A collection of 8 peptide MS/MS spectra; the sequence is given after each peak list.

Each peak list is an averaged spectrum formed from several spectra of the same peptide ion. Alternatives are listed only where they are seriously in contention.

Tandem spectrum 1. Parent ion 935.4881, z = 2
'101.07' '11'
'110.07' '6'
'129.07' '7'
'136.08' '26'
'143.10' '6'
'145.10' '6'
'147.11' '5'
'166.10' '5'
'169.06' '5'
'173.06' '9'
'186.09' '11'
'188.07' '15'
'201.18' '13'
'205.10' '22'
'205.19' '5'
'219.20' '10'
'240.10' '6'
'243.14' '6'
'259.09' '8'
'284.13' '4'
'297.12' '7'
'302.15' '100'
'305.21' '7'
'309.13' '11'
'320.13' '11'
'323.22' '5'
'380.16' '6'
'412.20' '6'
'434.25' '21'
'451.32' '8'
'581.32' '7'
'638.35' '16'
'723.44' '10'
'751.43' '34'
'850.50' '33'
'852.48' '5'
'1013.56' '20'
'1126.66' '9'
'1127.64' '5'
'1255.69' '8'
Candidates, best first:
1. (+304.21)-EFGLVYLEGQQPW (prob. 99%)
Elemental formula: C82[13C]7H128N19[15N]O24
Fragment assignments: 205.10 y(1) | 302.15 y(2) | 434.25 b(1) | 581.32 b(2) | 638.35 b(3) | 751.43 b(4) | 850.50 b(5) | 1013.56 b(6) | 1126.66 b(7) | 1255.69 b(8) | 412.20 y(3)-H2O | 723.44 a(4) | 186.09 GQ internal | 243.14 LE internal | 101.07 Imm-Q | 136.08 Imm-Y | 305.21 intact tag

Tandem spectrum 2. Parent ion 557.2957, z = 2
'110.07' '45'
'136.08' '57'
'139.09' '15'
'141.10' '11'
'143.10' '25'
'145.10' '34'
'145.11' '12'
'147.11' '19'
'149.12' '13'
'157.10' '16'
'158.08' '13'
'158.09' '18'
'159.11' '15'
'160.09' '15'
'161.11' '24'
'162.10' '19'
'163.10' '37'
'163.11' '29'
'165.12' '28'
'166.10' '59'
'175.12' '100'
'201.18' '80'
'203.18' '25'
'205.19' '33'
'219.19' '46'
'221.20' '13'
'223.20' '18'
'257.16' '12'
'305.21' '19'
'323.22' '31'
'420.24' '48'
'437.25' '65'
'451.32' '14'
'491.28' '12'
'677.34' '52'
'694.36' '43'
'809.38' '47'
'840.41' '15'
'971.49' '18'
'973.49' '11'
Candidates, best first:
1. (+304.21)-DAADYVR (prob. 99%)
Elemental formula: C41[13C]7H76N13[15N]O16
Fragment assignments: 175.12 y(1) | 437.25 y(3) | 694.36 y(6) | 420.24 b(1) | 491.28 b(2) | 677.34 b(4) | 840.41 b(5) | 158.09 y(1)-NH3 | 257.16 y(2)-NH3 | 136.08 Imm-Y | 305.21 intact tag

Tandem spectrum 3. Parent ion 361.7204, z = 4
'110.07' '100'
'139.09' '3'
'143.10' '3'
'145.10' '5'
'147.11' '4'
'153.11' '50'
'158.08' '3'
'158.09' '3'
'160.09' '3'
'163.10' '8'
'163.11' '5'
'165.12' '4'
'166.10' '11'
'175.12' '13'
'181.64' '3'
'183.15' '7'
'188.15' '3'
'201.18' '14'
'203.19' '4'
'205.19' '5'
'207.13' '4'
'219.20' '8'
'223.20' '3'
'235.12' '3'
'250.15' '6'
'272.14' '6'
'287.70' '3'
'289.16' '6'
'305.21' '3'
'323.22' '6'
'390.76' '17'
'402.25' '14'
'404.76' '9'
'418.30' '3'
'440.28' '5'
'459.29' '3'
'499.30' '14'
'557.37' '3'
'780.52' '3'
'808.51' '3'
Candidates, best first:
1. (+304.21)-IRPHHPLNR (prob. 99%)
Elemental formula: C57[13C]7H106N23[15N]O14
Fragment assignments: 175.12 y(1) | 289.16 y(2) | 402.25 y(3) | 499.30 y(4) | 250.15 y(4)²⁺ | 418.30 b(1) | 287.70 b(2)²⁺ | 808.51 b(4) | 404.76 b(4)²⁺ | 158.09 y(1)-NH3 | 272.14 y(2)-NH3 | 557.37 b(2)-NH3 | 780.52 a(4) | 207.13 PH-CO internal | 235.12 PH internal | 110.07 Imm-H | 305.21 intact tag

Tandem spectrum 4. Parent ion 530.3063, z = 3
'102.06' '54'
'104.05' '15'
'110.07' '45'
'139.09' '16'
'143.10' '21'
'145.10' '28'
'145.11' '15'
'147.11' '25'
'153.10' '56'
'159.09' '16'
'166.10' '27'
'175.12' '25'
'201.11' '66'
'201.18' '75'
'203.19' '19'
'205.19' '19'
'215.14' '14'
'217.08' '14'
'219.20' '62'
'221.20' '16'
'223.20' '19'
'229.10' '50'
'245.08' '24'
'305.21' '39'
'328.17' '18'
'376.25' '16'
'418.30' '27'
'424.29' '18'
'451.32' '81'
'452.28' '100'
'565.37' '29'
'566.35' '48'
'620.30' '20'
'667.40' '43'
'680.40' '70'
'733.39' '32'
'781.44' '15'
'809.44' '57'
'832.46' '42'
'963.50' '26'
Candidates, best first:
1. (+304.21)-FIDELTDK(+304.21) (prob. 99%)
Elemental formula: C58[13C]14H117N15[15N]2O22
Fragment assignments: 451.32 y(1) | 566.35 y(2) | 667.40 y(3) | 452.28 b(1) | 565.37 b(2) | 680.40 b(3) | 809.44 b(4) | 424.29 a(1) | 781.44 a(4) | 102.06 Imm-E | 305.21 intact tag

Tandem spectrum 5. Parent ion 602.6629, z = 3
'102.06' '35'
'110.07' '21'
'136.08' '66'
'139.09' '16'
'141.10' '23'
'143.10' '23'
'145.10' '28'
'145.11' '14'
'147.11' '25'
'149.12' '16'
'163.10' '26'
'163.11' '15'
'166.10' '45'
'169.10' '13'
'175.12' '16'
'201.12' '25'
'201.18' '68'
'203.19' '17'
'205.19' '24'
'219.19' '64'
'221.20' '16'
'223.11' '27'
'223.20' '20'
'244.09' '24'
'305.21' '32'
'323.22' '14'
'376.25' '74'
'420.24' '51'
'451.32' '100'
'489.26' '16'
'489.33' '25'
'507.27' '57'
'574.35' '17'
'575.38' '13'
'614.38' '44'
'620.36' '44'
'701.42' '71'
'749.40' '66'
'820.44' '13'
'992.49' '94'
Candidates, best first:
1. (+304.21)-DSIEAGDISYK(+304.21) (prob. 99%)
Elemental formula: C65[13C]14H128N18[15N]2O27
Fragment assignments: 451.32 y(1) | 614.38 y(2) | 701.42 y(3) | 420.24 b(1) | 507.27 b(2) | 620.36 b(3) | 749.40 b(4) | 820.44 b(5) | 992.49 b(7) | 489.26 b(2)-H2O | 201.12 SI internal | 244.09 AGD internal | 102.06 Imm-E | 136.08 Imm-Y | 305.21 intact tag

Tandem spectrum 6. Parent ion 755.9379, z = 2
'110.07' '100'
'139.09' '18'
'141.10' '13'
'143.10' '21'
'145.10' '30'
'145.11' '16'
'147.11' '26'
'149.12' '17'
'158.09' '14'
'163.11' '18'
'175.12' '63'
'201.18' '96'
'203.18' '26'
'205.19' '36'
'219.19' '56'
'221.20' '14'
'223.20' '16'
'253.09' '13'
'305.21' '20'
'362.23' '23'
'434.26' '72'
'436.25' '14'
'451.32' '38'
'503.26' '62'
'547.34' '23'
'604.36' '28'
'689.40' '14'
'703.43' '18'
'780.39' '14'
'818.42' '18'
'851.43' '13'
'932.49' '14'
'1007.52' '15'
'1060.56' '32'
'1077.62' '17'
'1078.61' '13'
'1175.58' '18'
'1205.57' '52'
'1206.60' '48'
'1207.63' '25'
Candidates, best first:
1. (+304.21)-ELGVNQDK(+304.21) (prob. 99%)
Elemental formula: C51[13C]14H111N17[15N]2O21
Fragment assignments: 451.32 y(1) | 1077.62 y(7) | 434.26 b(1) | 547.34 b(2) | 604.36 b(3) | 703.43 b(4) | 1060.56 b(7) | 305.21 intact tag | 1078.61 y(7) isotope

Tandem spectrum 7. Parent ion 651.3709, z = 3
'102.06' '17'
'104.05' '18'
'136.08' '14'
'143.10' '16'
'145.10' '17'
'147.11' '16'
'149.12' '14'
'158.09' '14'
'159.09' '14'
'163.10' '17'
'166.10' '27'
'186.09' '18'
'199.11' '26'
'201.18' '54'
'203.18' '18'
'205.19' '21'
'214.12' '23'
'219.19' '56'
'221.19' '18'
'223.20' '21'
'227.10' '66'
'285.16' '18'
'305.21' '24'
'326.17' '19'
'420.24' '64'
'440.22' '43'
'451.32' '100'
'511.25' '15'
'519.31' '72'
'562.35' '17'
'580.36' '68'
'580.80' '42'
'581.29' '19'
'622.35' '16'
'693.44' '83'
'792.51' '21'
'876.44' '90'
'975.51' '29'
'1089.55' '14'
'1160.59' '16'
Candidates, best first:
1. (+304.21)-DVMPEVNAVLEK(+304.21) (prob. 99%)
Elemental formula: C72[13C]14H146N20[15N]2O26S
Fragment assignments: 451.32 y(1) | 580.36 y(2) | 693.44 y(3) | 792.51 y(4) | 420.24 b(1) | 519.31 b(2) | 876.44 b(5) | 975.51 b(6) | 1089.55 b(7) | 1160.59 b(8) | 562.35 y(2)-H2O | 622.35 a(3) | 158.09 NA-CO internal | 186.09 NA internal | 199.11 PE-CO internal | 214.12 VN internal | 227.10 PE internal | 285.16 VNA internal | 326.17 PEV internal | 440.22 PEVN internal | 511.25 PEVNA internal | 102.06 Imm-E | 104.05 Imm-M | 305.21 intact tag

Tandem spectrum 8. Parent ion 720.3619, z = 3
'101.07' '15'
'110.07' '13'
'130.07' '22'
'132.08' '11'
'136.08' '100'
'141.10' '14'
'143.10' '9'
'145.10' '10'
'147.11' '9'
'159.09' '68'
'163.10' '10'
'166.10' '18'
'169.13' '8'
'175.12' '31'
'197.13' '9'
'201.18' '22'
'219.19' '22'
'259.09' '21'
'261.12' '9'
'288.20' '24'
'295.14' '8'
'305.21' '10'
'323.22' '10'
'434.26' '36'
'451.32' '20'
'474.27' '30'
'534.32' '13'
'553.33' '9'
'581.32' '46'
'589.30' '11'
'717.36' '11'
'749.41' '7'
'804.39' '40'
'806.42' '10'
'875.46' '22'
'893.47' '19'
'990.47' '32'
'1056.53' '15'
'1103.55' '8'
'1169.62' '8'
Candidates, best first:
1. (+304.21)-EFPAGSYLWSQDGEIR (prob. 99%)
Elemental formula: C91[13C]7H143N24[15N]O30
Fragment assignments: 175.12 y(1) | 288.20 y(2) | 474.27 y(4) | 589.30 y(5) | 717.36 y(6) | 804.39 y(7) | 990.47 y(8) | 1103.55 y(9) | 434.26 b(1) | 581.32 b(2) | 749.41 b(4) | 893.47 b(6) | 1056.53 b(7) | 1169.62 b(8) | 875.46 b(6)-H2O | 553.33 a(2) | 101.07 Imm-Q | 136.08 Imm-Y | 159.09 Imm-W | 305.21 intact tag

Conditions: Source species: Escherichia coli. Precursor fragmentation: HCD.